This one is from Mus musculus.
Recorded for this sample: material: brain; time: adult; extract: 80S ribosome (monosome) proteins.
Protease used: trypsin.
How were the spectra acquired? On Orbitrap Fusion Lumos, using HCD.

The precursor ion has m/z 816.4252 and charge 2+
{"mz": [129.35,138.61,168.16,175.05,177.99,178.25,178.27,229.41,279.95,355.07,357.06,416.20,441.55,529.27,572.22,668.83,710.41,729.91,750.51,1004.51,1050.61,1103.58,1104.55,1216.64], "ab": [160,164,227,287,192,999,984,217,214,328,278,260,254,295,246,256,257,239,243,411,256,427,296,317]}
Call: (+43.01)-MLQLVEESKDAGIR
Conf.: long shot
Alternatives: none
Peaks accounted for:
175.05	b1+
416.20	b3+
529.27	b4+
1004.51	y9+
1103.58	y10+
1216.64	y11+